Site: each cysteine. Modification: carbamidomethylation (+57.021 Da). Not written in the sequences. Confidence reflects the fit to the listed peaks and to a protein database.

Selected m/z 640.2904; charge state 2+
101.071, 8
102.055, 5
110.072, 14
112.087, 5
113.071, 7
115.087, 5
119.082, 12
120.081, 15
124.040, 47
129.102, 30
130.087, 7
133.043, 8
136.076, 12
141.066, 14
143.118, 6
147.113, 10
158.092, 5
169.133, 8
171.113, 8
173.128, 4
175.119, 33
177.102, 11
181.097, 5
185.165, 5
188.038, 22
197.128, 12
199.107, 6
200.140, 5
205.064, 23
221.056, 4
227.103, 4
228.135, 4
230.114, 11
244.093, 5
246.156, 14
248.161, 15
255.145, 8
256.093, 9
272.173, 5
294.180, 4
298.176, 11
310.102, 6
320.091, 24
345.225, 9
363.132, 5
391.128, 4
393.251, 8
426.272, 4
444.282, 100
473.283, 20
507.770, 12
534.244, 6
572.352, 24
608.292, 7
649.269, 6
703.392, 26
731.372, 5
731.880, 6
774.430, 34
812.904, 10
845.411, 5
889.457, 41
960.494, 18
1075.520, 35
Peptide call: GM[+15.9949]DADAMVQVAR - 0.99
Modifications: oxidation on M2
Formula: C50H86N16O19S2
Share of listed intensity explained: 42%
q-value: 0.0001
Protein match: Serine hydroxymethyltransferase (glyA, Q2RFW7)
Protein positions: 369-380
Taxon: Moorella thermoacetica
Precursor neutral mass: 1278.566 Da
Order not fixed by the main ion series: G1-M2
Fragment assignments: 175.119 -> y1, 246.156 -> y2, 345.225 -> y3, 473.283 -> y4, 572.352 -> y5, 703.392 -> y6, 774.430 -> y7, 889.457 -> y8, 960.494 -> y9, 1075.520 -> y10, 205.064 -> b2, 320.091 -> b3, 391.128 -> b4, 158.092 -> y1-NH3, 141.066 -> b2-CH4SO, 256.093 -> b3-CH4SO, 363.132 -> a4, 608.292 -> p-CH4SO²⁺, 101.071 -> Q immonium, 112.087 -> R-NH3 immonium

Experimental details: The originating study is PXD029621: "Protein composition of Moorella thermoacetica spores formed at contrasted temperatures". The specimen is from Moorella thermoacetica ATCC 39073. Conditions of this sample: strain: ATCC 39073; material: spores; treatment: sporulation at 55 °C; medium: meat liver agar; extract: total spore protein extract. The digesting enzyme was trypsin. Data were collected with HCD fragmentation on Exactive Plus.